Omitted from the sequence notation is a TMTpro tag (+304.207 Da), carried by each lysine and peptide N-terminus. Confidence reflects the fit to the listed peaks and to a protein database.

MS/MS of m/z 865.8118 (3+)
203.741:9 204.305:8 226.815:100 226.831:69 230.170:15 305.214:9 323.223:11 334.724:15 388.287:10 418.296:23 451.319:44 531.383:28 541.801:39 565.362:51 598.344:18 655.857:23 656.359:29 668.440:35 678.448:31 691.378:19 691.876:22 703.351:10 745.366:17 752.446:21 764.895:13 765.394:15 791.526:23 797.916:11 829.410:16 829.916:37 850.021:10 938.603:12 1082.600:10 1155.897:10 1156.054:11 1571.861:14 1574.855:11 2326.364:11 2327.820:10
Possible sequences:
1. IIHPMGEIDAM(+15.99)EFLINK (confident)
Molecular formula: C105[13C]14H193N23[15N]4O32S2
Mass error: +1.5 ppm
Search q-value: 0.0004
Stretches of unproven order: P4-E7
Interpreted peaks: {"intact tag": 305.214, "b3(2+)": 334.724, "b1": 418.296, "y1": 451.319, "b2": 531.383, "b7(2+)": 541.801, "y2": 565.362, "b8(2+)": 598.344, "b9(2+)": 655.857, "b9(2+) 13C": 656.359, "b3": 668.440, "y3": 678.448, "b10(2+)": 691.378, "y9-H2O(2+)": 691.876, "b11(2+)": 764.895, "b11(2+) 13C": 765.394, "y4": 791.526, "b12(2+)": 829.410, "y5": 938.603, "b7": 1082.600}

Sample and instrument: The protease used was trypsin. Instrument = Orbitrap Fusion Lumos.